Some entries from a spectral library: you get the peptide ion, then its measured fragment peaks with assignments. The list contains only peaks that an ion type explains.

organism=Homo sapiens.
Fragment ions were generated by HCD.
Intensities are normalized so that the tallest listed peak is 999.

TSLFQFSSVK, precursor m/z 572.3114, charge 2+
m/z 120.08 (I 252) = immonium F
m/z 129.10 (I 77) = y1-H2O
m/z 130.09 (I 30) = y1-NH3
m/z 147.11 (I 133) = y1
m/z 161.09 (I 310) = a2
m/z 171.08 (I 89) = b2-H2O
m/z 173.13 (I 85) = SL-CO internal
m/z 189.09 (I 300) = b2
m/z 201.12 (I 23) = SL internal
m/z 233.17 (I 159) = LF-CO internal
m/z 261.16 (I 67) = LF internal
m/z 276.14 (I 139) = FQ internal
m/z 284.16 (I 386) = y5 2+
m/z 302.17 (I 78) = b3
m/z 333.21 (I 93) = y3
m/z 420.25 (I 186) = y4
m/z 421.73 (I 63) = y7 2+
m/z 567.32 (I 392) = y5
m/z 677.37 (I 68) = y6-H2O
m/z 678.35 (I 198) = y6-NH3
m/z 695.38 (I 483) = y6
m/z 825.42 (I 31) = y7-NH3
m/z 842.45 (I 999) = y7
m/z 955.53 (I 403) = y8
m/z 1042.56 (I 101) = y9
Estimated probability: 0.99